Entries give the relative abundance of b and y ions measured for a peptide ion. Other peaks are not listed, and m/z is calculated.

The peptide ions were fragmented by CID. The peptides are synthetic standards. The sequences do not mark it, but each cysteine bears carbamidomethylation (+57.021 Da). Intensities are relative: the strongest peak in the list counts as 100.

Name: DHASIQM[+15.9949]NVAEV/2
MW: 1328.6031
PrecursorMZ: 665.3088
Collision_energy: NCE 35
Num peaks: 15
247.129 3 y2
318.166 4 y3
506.729 8 b9^2+
524.246 2 b5
531.277 2 y5
542.248 9 b10^2+
606.769 100 b11^2+
607.795 11 y11^2+
652.305 3 b6
678.313 1 y6
799.340 3 b7
806.371 4 y7
913.383 2 b8
1012.452 18 b9
1083.489 19 b10

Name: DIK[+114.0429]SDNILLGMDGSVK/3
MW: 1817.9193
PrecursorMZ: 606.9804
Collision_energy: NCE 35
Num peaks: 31
229.118 4 b2
318.655 4 y6^2+
333.213 1 y3
347.165 1 y7^2+
390.235 5 y4
403.707 20 y8^2+
450.725 8 b7^2+
460.250 13 y9^2+
471.256 8 b3
505.262 8 y5
507.267 42 b8^2+
516.792 3 y10^2+
558.288 5 b4
563.809 61 b9^2+
573.813 3 y11^2+
592.320 21 b10^2+
636.302 19 y6
657.840 7 b11^2+
673.315 4 b5
674.842 5 y13^2+
693.324 100 y7
715.353 9 b12^2+
743.864 4 b13^2+
787.358 9 b6
795.911 43 y14^2+
806.408 46 y8
836.914 8 b15^2+
852.453 2 y15^2+
900.442 14 b7
919.492 6 y9
1013.526 16 b8

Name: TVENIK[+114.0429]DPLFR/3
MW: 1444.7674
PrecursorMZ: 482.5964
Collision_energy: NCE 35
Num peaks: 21
175.119 2 y1
201.123 18 b2
266.666 21 y4^2+
322.187 5 y2
324.179 5 y5^2+
330.166 2 b3
400.219 4 b6^2+
435.271 5 y3
444.209 5 b4
445.248 16 y6^2+
457.733 24 b7^2+
501.790 7 y7^2+
532.324 36 y4
557.293 10 b5
558.812 8 y8^2+
623.333 100 y9^2+
647.351 24 y5
672.867 5 y10^2+
799.431 1 b6
889.489 2 y6
914.458 5 b7

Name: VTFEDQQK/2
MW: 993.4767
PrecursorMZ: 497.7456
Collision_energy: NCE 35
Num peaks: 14
147.113 2 y1
201.123 26 b2
275.171 2 y2
397.688 42 y6^2+
403.230 6 y3
448.211 14 y7^2+
477.234 7 b4
518.257 14 y4
592.261 6 b5
647.299 23 y5
720.320 4 b6
794.368 100 y6
848.378 5 b7
895.416 10 y7

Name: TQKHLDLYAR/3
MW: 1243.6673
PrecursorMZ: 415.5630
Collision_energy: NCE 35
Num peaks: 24
175.119 3 y1
205.113 1 y3^2+
230.114 13 b2
246.156 9 y2
248.137 3 b4^2+
261.655 2 y4^2+
304.679 12 b5^2+
319.169 1 y5^2+
358.208 2 b3
362.193 46 b6^2+
375.711 17 y6^2+
409.219 100 y3
444.240 42 y7^2+
495.267 7 b4
500.267 6 b8^2+
508.288 66 y8^2+
522.303 41 y4
535.785 2 b9^2+
572.317 7 y9^2+
608.352 3 b5
637.330 31 y5
723.378 2 b6
750.414 6 y6
887.473 4 y7

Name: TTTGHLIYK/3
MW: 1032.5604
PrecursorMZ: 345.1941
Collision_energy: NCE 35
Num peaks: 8
203.103 12 b2
268.676 3 y4^2+
310.176 1 y2
337.205 3 y5^2+
365.716 4 y6^2+
416.240 100 y7^2+
423.260 1 y3
466.764 13 y8^2+

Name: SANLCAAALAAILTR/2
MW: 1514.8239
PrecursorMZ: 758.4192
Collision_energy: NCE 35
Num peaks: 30
273.119 3 b3
276.167 17 y2
379.250 2 y7^2+
386.203 11 b4
389.251 46 y3
414.769 1 y8^2+
450.287 3 y9^2+
485.806 3 y10^2+
502.335 55 y4
546.234 15 b5
565.821 5 y11^2+
573.372 72 y5
617.271 14 b6
622.363 12 y12^2+
644.409 100 y6
679.385 8 y13^2+
688.308 23 b7
714.903 19 y14^2+
759.345 1 b8
828.530 41 y8
872.429 31 b9
899.567 38 y9
943.467 47 b10
970.604 35 y10
1014.504 42 b11
1127.588 32 b12
1130.635 38 y11
1240.672 18 b13
1243.719 6 y12
1341.719 10 b14

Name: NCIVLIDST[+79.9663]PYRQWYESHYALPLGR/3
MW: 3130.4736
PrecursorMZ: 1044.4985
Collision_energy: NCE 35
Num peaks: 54
345.224 2 y3
388.165 19 b3
395.235 2 y7^2+
442.277 20 y4
463.764 9 y8^2+
487.233 17 b4
507.280 2 y9^2+
555.361 13 y5
571.801 5 y10^2+
600.317 8 b5
626.398 21 y6
653.333 7 y11^2+
713.401 14 b6
746.373 6 y12^2+
756.849 3 b12^2+
789.462 24 y7
810.402 13 y13^2+
820.879 4 b13^2+
828.428 16 b7
888.452 14 y14^2+
913.918 15 b14^2+
915.460 24 b8
926.521 17 y8
969.984 8 y15^2+
995.450 99 b15^2+
1013.553 42 y9
1018.510 100 y16^2+
1059.971 8 b16^2+
1096.474 4 b9
1103.487 37 b17^2+
1109.017 6 y17^2+
1142.595 12 y10
1152.534 27 y18^2+
1172.017 5 b18^2+
1193.527 4 b10
1210.047 26 y19^2+
1253.548 14 b19^2+
1266.589 38 y20^2+
1289.067 17 b20^2+
1305.659 13 y11
1323.131 17 y21^2+
1345.609 31 b21^2+
1372.665 57 y22^2+
1394.135 4 b22^2+
1429.207 12 y23^2+
1450.677 5 b23^2+
1479.188 2 b24^2+
1491.738 1 y12
1509.223 2 y24^2+
1512.692 6 b12
1619.797 2 y13
1640.750 1 b13
1775.898 2 y14
1826.830 2 b14

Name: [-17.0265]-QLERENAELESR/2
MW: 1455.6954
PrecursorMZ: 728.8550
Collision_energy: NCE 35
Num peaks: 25
225.123 4 b2
262.151 24 y2
354.166 8 b3
377.180 1 b6^2+
391.194 3 y3
409.704 2 y7^2+
474.225 1 y8^2+
504.278 19 y4
510.267 4 b4
552.276 21 y9^2+
598.283 3 b10^2+
616.797 100 y10^2+
633.320 8 y5
639.310 8 b5
641.799 5 b11^2+
704.357 8 y6
753.353 3 b6
818.400 11 y7
824.390 6 b7
947.443 11 y8
953.432 29 b8
1066.516 10 b9
1195.559 48 b10
1232.587 14 y10
1282.591 7 b11

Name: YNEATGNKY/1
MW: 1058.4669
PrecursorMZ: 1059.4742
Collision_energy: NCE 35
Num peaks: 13
310.176 5 y2
407.156 14 b3
424.219 14 y3
478.193 11 b4
481.241 48 y4
579.241 24 b5
582.288 97 y5
636.262 44 b6
653.325 100 y6
750.305 77 b7
782.368 72 y7
878.400 96 b8
896.411 67 y8

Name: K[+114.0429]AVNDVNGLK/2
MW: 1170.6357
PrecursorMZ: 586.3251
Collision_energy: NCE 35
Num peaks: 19
260.197 2 y2
314.182 28 b2
317.218 8 y3
413.251 44 b3
431.261 13 y4
456.730 2 b8^2+
465.256 1 y9^2+
513.272 2 b9^2+
527.294 7 b4
530.330 28 y5
642.321 15 b5
645.357 17 y6
741.389 11 b6
759.400 65 y7
855.432 5 b7
858.468 100 y8
912.453 6 b8
929.505 15 y9
1025.537 12 b9

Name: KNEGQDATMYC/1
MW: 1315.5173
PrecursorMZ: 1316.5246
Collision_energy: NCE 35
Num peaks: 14
429.209 1 b4
473.152 1 y3
557.268 6 b5
574.200 3 y4
645.237 2 y5
672.295 36 b6
743.332 13 b7
844.380 17 b8
888.323 2 y7
945.344 7 y8
975.420 49 b9
1074.387 5 y9
1138.483 100 b10
1188.430 13 y10

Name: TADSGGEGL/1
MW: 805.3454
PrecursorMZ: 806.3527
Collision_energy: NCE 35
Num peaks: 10
288.119 2 b3
318.166 1 y3
375.187 3 y4
432.173 19 b5
489.194 8 b6
519.241 18 y6
618.237 100 b7
634.268 35 y7
675.258 38 b8
705.305 2 y8